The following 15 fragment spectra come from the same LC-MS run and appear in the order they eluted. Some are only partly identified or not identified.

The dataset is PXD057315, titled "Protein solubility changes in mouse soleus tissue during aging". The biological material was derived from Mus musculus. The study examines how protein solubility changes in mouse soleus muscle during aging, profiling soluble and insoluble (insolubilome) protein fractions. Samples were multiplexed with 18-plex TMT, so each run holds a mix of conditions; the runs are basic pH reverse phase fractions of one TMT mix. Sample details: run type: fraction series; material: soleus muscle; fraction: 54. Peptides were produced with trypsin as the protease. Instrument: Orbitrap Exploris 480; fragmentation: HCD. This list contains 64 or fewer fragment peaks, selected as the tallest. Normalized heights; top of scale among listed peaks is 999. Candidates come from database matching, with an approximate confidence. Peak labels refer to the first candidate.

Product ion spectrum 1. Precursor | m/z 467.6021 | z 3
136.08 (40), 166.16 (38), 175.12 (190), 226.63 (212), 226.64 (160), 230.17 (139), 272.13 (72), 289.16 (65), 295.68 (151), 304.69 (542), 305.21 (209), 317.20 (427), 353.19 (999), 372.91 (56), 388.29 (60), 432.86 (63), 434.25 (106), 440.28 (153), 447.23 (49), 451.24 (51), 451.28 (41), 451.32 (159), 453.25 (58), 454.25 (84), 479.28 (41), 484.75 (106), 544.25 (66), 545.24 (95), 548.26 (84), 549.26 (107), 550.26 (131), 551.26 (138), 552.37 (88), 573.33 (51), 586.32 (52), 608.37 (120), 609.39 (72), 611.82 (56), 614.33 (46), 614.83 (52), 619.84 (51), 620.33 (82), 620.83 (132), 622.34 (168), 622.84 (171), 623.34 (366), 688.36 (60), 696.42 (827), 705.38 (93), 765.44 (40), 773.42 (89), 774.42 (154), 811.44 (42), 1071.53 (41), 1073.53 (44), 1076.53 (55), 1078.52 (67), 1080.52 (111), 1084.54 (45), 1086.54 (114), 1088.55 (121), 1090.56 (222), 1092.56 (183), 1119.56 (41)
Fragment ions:
- 451.32: y1
- 552.37: y2
- 696.42: y4
- 811.44: y5
- 305.21: intact tag
Proposed peptides:
1) [TMTpro]-GDLDGSTK[TMTpro] (prob. 40%)
Measured neutral mass: 1399.784 Da

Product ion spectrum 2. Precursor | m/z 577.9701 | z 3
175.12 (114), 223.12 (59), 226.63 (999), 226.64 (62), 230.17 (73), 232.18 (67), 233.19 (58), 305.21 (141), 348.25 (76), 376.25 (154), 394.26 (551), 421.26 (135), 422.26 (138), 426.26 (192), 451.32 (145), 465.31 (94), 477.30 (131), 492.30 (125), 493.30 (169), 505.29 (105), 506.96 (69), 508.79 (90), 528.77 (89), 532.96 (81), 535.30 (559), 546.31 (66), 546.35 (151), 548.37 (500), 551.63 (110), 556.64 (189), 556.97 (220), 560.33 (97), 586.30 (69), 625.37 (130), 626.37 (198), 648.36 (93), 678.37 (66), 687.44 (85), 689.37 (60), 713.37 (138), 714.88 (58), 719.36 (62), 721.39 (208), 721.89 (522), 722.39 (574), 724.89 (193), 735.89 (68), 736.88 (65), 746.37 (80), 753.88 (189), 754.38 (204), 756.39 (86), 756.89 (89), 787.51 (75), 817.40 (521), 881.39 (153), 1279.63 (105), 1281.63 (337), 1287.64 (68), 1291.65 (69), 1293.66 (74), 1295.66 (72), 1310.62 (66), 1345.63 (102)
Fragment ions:
- 451.32: y1
- 548.37: y2
- 426.26: y4^2
- 376.25: b1
- 505.29: b2
- 881.39: b5
- 687.44: y3-17
- 787.51: y4-64
- 394.26: y4-64^2
- 817.40: b5-64
- 348.25: a1
- 477.30: a2
- 556.64: precursor-64^3
- 305.21: intact tag
- 556.97: precursor-64^3 isotope
Proposed peptides:
1) [TMTpro]-AEM[Oxidation]NDM[Oxidation]RPK[TMTpro] (prob. 90%)
Mods: a TMTpro tag on the N-terminus, oxidation on M3, oxidation on M6 and a TMTpro tag on K9; Elemental formula: C59[13C]14H124N16[15N]4O23S2; Measured neutral mass: 1730.888 Da

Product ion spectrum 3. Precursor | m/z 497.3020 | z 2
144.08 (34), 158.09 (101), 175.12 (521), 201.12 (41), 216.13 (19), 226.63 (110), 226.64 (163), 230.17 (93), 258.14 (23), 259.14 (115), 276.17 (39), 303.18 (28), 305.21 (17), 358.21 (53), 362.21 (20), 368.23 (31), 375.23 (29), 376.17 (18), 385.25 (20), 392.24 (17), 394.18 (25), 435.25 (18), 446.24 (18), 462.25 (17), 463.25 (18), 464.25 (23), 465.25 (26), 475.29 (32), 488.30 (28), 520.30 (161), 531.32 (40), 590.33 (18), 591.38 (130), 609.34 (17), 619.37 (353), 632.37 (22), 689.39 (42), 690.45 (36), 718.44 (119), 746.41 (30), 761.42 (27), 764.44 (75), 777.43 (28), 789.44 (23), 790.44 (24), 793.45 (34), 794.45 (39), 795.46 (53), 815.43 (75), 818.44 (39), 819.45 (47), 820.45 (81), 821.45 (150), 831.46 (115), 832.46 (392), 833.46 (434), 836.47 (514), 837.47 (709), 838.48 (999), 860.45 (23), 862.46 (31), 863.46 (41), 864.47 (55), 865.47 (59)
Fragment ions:
- 175.12: y1
- 276.17: y2
- 375.23: y3
- 531.32: y5
- 632.37: y6
- 520.30: b3
- 619.37: b4
- 718.44: b5
- 158.09: y1-17
- 259.14: y2-17
- 358.21: y3-17
- 591.38: a4
- 690.45: a5
- 488.30: precursor-18^2
- 258.14: int(TGV)
- 305.21: intact tag
Proposed peptides:
1) [TMTpro]-GTGVVTR (prob. 85%)
Mods: a TMTpro tag on the N-terminus; Elemental formula: C36[13C]7H77N11[15N]2O13; Measured neutral mass: 992.589 Da

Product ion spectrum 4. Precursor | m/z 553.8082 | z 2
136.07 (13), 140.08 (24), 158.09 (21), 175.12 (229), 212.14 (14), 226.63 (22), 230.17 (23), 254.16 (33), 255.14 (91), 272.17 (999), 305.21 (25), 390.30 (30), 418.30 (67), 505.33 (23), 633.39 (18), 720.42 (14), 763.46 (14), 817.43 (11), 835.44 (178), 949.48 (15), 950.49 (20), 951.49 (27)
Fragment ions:
- 175.12: y1
- 272.17: y2
- 418.30: b1
- 505.33: b2
- 633.39: b3
- 720.42: b4
- 835.44: b5
- 158.09: y1-17
- 254.16: y2-18
- 255.14: y2-17
- 817.43: b5-18
- 390.30: a1
- 305.21: intact tag
Proposed peptides:
1) [TMTpro]-LSQSDPR (prob. 99%)
Mods: a TMTpro tag on the N-terminus; Elemental formula: C40[13C]7H80N12[15N]2O16; Measured neutral mass: 1105.602 Da

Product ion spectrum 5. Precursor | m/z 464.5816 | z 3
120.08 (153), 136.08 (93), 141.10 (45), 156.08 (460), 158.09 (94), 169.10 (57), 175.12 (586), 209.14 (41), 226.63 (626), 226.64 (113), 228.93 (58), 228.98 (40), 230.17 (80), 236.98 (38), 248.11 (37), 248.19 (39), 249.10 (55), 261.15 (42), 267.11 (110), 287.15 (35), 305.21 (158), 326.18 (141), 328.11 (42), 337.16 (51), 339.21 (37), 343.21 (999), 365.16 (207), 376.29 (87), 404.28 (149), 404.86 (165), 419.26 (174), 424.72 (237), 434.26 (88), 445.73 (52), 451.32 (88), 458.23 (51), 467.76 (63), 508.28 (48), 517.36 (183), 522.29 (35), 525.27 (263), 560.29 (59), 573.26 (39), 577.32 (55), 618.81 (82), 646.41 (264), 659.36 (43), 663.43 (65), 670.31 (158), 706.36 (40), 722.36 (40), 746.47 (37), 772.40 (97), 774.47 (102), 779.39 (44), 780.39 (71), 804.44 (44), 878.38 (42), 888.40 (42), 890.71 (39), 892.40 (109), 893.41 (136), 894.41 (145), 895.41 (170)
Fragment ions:
- 175.12: y1
- 343.21: y3
- 458.23: y4
- 573.26: y5
- 670.31: y6
- 419.26: b1
- 467.76: b5^2
- 525.27: b6^2
- 158.09: y1-17
- 326.18: y3-17
- 328.11: int(PDD)
- 120.08: Imm-F
- 305.21: intact tag
Proposed peptides:
1) [TMTpro]-NFRPDDPAR (prob. 90%)
Mods: a TMTpro tag on the N-terminus; Elemental formula: C54[13C]7H95N17[15N]2O18; Measured neutral mass: 1390.723 Da

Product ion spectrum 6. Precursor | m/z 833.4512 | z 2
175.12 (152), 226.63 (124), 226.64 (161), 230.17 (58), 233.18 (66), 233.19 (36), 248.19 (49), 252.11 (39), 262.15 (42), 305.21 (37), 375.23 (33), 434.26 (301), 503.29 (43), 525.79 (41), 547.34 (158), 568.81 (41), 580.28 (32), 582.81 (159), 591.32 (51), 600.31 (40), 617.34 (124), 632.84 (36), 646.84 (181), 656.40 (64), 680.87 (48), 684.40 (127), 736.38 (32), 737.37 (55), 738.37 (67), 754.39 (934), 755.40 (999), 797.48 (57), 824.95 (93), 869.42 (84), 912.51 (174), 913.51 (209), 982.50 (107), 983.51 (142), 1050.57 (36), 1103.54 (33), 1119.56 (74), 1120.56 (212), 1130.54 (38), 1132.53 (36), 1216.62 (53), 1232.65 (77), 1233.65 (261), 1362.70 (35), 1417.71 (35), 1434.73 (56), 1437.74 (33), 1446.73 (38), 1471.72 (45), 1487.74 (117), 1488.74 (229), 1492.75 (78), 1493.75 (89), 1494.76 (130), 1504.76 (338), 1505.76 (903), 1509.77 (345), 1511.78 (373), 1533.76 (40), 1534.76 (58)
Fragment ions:
- 175.12: y1
- 262.15: y2
- 375.23: y3
- 503.29: y4
- 617.34: y5
- 754.39: y6
- 869.42: y7
- 982.50: y8
- 1119.56: y9
- 1232.65: y10
- 434.26: b1
- 547.34: b2
- 684.40: b3
- 797.48: b4
- 912.51: b5
- 600.31: y5-17
- 736.38: y6-18
- 737.37: y6-17
- 656.40: a3
- 305.21: intact tag
Proposed peptides:
1) [TMTpro]-ELHLDHNQISR (prob. 99%)
Mods: a TMTpro tag on the N-terminus; Elemental formula: C65[13C]7H117N21[15N]2O22; Measured neutral mass: 1664.888 Da

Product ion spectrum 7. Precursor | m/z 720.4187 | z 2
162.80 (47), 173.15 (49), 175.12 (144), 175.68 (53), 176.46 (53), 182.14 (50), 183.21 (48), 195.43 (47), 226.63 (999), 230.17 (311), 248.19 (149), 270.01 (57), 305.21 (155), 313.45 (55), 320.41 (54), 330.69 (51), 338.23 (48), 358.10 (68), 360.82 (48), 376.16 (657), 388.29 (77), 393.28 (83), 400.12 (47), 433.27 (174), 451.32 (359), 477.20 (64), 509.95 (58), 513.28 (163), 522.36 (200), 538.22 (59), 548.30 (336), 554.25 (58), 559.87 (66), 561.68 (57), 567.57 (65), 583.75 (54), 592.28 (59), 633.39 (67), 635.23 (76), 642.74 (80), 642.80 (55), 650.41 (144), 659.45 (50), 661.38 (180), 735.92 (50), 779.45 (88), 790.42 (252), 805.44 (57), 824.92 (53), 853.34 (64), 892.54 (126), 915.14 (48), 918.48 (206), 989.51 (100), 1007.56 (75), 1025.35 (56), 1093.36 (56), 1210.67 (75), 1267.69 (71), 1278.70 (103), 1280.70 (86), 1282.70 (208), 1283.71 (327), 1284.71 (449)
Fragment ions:
- 451.32: y1
- 522.36: y2
- 650.41: y3
- 779.45: y4
- 892.54: y5
- 1007.56: y6
- 433.27: b1
- 548.30: b2
- 661.38: b3
- 790.42: b4
- 918.48: b5
- 989.51: b6
- 633.39: a3
- 305.21: intact tag
Proposed peptides:
1) [TMTpro]-QDLEQAK[TMTpro] (prob. 99%)
Mods: a TMTpro tag on the N-terminus and a TMTpro tag on K7; Elemental formula: C50[13C]14H108N12[15N]4O20; Measured neutral mass: 1438.823 Da

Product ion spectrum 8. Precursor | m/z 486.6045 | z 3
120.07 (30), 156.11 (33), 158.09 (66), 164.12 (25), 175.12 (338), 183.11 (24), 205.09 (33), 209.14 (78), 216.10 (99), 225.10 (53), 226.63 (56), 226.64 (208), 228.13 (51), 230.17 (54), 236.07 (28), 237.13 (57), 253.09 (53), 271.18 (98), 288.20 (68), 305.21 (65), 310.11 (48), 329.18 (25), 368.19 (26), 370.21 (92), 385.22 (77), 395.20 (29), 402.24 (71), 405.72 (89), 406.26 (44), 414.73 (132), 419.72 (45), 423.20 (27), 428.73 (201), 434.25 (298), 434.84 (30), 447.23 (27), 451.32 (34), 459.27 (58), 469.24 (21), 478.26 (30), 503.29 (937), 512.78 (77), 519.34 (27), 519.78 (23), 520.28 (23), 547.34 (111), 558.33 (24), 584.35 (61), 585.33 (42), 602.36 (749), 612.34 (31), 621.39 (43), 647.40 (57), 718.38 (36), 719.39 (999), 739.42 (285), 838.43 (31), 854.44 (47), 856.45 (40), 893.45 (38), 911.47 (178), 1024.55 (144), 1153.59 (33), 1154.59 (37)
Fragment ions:
- 175.12: y1
- 288.20: y2
- 402.24: y3
- 503.29: y4
- 602.36: y5
- 739.42: y6
- 370.21: y6^2
- 854.44: y7
- 911.47: y8
- 1024.55: y9
- 512.78: y9^2
- 434.25: b1
- 547.34: b2
- 719.39: b4
- 856.45: b5
- 428.73: b5^2
- 478.26: b6^2
- 158.09: y1-17
- 271.18: y2-17
- 385.22: y3-17
- 584.35: y5-18
- 585.33: y5-17
- 893.45: y8-18
- 447.23: y8-18^2
- 838.43: b5-18
- 419.72: b5-18^2
- 519.78: b7-18^2
- 406.26: a1
- 519.34: a2
- 209.14: int(HV-28)
- 216.10: int(TN)
- 225.10: int(DH-28)
- 228.13: int(NL)
- 237.13: int(HV)
- 253.09: int(DH)
- 310.11: int(GDH)
- 329.18: int(TNL)
- 423.20: int(LGDH)
- 305.21: intact tag
- 520.28: b7-18^2 isotope
Proposed peptides:
1) [TMTpro]-ELGDHVTNLR (prob. 99%)
Mods: a TMTpro tag on the N-terminus; Elemental formula: C56[13C]7H105N17[15N]2O20; Measured neutral mass: 1456.792 Da

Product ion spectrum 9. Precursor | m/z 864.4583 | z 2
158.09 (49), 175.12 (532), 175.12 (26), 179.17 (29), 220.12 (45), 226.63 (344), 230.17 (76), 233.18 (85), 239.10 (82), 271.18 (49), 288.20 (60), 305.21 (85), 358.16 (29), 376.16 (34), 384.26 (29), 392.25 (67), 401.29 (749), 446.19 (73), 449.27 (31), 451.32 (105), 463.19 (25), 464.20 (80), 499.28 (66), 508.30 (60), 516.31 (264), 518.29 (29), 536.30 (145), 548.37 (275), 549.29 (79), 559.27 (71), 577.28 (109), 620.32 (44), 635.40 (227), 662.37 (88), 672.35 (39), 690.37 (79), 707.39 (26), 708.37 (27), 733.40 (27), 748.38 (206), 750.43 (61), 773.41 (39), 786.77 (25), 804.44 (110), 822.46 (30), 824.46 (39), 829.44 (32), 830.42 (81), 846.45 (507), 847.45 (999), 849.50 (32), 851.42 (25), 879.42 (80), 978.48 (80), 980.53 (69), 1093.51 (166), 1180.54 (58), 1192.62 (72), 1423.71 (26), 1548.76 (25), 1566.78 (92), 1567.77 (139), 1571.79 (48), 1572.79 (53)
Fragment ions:
- 451.32: y1
- 548.37: y2
- 635.40: y3
- 750.43: y4
- 849.50: y5
- 980.53: y6
- 1192.62: y8
- 392.25: b1
- 449.27: b2
- 536.30: b3
- 748.38: b5
- 879.42: b6
- 978.48: b7
- 1093.51: b8
- 1180.54: b9
- 733.40: y4-17
- 518.29: b3-18
- 508.30: a3
- 851.42: a6
- 305.21: intact tag
Proposed peptides:
1) [TMTpro]-SGSPDMVDSPK[TMTpro] (prob. 99%)
Mods: a TMTpro tag on the N-terminus and a TMTpro tag on K11; Elemental formula: C61[13C]14H124N14[15N]4O25S; Measured neutral mass: 1726.902 Da

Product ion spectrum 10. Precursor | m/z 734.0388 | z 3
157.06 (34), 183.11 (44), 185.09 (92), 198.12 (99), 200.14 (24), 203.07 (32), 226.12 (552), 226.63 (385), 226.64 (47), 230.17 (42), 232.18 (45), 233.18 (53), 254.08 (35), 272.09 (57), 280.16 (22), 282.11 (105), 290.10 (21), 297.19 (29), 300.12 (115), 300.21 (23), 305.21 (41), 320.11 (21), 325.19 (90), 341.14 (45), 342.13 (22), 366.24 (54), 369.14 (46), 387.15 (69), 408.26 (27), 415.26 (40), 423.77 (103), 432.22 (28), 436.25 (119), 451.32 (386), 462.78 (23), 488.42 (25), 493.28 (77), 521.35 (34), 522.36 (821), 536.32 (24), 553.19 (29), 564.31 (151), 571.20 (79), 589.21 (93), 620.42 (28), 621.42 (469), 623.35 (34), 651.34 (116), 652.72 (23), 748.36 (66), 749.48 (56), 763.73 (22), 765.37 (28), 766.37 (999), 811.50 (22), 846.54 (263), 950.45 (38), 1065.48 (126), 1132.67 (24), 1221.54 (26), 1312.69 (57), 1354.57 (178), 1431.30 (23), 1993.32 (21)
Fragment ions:
- 451.32: y1
- 522.36: y2
- 621.42: y3
- 749.48: y4
- 846.54: y5
- 423.77: y5^2
- 436.25: b1
- 493.28: b2
- 564.31: b3
- 651.34: b4
- 766.37: b5
- 950.45: b7
- 1065.48: b8
- 1354.57: b11
- 415.26: y5-17^2
- 748.36: b5-18
- 1221.54: b10-18
- 408.26: a1
- 536.32: a3
- 623.35: a4
- 185.09: int(PS)
- 198.12: int(PQ-28)
- 203.07: int(SD)
- 226.12: int(PQ)
- 272.09: int(SDS-18)
- 282.11: int(SDP-18)
- 290.10: int(SDS)
- 300.12: int(SDP)
- 325.19: int(PQV)
- 341.14: int(DPQ)
- 387.15: int(SDPS)
- 589.21: int(PSDSSD)
- 305.21: intact tag
Proposed peptides:
1) [TMTpro]-MGASDPSDSSDPQVAK[TMTpro] (prob. 99%)
Mods: a TMTpro tag on the N-terminus and a TMTpro tag on K16; Elemental formula: C79[13C]14H152N20[15N]4O34S; Measured neutral mass: 2199.095 Da

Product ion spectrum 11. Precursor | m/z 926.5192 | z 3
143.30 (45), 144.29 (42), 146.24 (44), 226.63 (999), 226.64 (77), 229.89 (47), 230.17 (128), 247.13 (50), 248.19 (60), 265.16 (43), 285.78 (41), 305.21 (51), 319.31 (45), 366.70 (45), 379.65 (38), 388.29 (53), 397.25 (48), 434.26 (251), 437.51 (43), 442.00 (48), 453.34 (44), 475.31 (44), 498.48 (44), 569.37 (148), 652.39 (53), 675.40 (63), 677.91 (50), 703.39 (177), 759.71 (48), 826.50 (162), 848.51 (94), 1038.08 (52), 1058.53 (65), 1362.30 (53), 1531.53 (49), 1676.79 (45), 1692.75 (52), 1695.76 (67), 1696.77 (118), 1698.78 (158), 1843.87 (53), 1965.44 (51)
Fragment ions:
- 652.39: y3
- 848.51: y5
- 1038.08: y14^2
- 434.26: b1
- 703.39: b4
- 1058.53: b7
- 675.40: a4
- 305.21: intact tag
Proposed peptides:
1) [TMTpro]-EPTAPEEPAAAK[TMTpro]EPVSNK[TMTpro] (prob. 85%)
Mods: a TMTpro tag on the N-terminus, a TMTpro tag on K12 and a TMTpro tag on K18; Elemental formula: C104[13C]21H204N24[15N]6O39; Measured neutral mass: 2776.536 Da

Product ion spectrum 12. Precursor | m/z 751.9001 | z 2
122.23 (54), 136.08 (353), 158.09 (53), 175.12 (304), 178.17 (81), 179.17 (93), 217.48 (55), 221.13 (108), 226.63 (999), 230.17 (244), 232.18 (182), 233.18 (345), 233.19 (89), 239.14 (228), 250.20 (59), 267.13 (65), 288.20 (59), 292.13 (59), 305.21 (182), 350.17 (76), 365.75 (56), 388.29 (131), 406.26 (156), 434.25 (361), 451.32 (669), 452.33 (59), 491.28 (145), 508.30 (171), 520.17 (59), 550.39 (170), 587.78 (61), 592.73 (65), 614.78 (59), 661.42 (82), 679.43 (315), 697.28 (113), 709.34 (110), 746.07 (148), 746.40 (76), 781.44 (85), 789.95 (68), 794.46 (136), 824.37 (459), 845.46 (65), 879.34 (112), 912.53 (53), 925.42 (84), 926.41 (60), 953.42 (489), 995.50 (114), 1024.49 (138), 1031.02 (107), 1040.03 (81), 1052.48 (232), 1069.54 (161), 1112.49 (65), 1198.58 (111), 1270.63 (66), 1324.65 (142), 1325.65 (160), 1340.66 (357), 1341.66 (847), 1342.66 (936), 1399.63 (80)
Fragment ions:
- 451.32: y1
- 550.39: y2
- 679.43: y3
- 1069.54: y6
- 434.25: b1
- 824.37: b4
- 953.42: b5
- 1052.48: b6
- 661.42: y3-18
- 406.26: a1
- 925.42: a5
- 1024.49: a6
- 520.17: int(EM[Oxidation]NE)
- 305.21: intact tag
Proposed peptides:
1) [TMTpro]-EEM[Oxidation]NEVK[TMTpro] (prob. 45%)
Measured neutral mass: 1501.786 Da

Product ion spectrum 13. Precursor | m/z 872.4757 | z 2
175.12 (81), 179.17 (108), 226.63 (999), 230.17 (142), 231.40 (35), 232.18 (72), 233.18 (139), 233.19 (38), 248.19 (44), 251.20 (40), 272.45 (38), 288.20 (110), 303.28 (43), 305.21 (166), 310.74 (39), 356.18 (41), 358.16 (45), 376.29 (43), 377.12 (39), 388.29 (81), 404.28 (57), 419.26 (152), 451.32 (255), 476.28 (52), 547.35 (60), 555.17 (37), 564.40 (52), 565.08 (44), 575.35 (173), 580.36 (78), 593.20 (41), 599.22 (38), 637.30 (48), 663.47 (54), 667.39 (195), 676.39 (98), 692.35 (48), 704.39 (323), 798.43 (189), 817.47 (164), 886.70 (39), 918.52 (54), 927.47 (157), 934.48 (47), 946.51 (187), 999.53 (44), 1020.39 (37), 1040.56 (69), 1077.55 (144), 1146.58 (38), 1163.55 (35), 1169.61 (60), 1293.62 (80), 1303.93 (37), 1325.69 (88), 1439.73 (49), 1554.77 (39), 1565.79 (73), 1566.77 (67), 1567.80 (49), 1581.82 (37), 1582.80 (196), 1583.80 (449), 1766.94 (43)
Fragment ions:
- 451.32: y1
- 580.36: y2
- 667.39: y3
- 798.43: y4
- 927.47: y5
- 1040.56: y6
- 1169.61: y7
- 1325.69: y9
- 419.26: b1
- 476.28: b2
- 575.35: b3
- 704.39: b4
- 817.47: b5
- 946.51: b6
- 1077.55: b7
- 1293.62: b9
- 1146.58: b8-18
- 547.35: a3
- 676.39: a4
- 918.52: a6
- 305.21: intact tag
Proposed peptides:
1) [TMTpro]-NGVEIEMSEK[TMTpro] (prob. 99%)
Mods: a TMTpro tag on the N-terminus and a TMTpro tag on K10; Elemental formula: C62[13C]14H128N14[15N]4O25S; Measured neutral mass: 1742.937 Da

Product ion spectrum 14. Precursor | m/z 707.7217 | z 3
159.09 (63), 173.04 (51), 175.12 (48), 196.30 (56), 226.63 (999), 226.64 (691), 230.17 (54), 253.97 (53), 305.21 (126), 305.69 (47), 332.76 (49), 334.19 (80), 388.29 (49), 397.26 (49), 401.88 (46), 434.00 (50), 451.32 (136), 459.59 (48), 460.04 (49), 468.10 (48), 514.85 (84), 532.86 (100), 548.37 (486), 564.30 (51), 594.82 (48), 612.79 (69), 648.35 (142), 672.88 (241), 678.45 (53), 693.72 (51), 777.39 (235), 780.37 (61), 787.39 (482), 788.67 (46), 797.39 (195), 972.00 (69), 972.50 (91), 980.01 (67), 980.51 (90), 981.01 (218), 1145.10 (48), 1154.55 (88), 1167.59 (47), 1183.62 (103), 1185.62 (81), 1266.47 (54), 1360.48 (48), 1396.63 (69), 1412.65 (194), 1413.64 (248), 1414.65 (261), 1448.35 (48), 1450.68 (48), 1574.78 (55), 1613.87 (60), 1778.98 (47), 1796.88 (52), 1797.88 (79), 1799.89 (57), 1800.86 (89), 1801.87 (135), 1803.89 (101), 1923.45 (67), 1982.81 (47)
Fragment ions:
- 451.32: y1
- 548.37: y2
- 672.88: y9^2
- 648.35: b3
- 777.39: b4
- 564.30: b7^2
- 787.39: b11^2
- 305.21: intact tag
Proposed peptides:
1) [TMTpro]-DEVEPPRISMDPK[TMTpro] (prob. 90%)
Mods: a TMTpro tag on the N-terminus and a TMTpro tag on K13; Elemental formula: C80[13C]14H155N19[15N]4O29S; Measured neutral mass: 2120.143 Da

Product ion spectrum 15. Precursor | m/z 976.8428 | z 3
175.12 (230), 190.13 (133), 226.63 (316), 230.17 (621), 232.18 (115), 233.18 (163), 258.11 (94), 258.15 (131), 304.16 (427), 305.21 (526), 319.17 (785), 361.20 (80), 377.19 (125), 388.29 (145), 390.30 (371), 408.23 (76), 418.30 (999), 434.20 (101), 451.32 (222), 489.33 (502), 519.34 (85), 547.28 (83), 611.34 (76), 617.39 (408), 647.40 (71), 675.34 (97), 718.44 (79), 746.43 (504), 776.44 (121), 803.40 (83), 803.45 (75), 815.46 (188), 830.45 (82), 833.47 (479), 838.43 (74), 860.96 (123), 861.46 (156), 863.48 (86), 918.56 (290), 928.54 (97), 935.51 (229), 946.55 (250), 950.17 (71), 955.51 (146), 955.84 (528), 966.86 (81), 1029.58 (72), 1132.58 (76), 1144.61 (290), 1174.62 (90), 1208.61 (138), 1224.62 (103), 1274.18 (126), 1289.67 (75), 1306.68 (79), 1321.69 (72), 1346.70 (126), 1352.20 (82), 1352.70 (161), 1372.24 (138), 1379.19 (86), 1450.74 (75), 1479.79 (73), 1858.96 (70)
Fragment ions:
- 175.12: y1
- 1029.58: y9
- 1144.61: y10
- 647.40: b2
- 776.44: b3
- 833.47: b4
- 1289.67: b8
- 1132.58: y21-18^2
- 815.46: b4-18
- 408.23: b4-18^2
Proposed peptides:
1) [TMTpro]-WREGEQAQPLGDLDPEAM[Oxidation]LAILR (prob. 55%)
Measured neutral mass: 2927.507 Da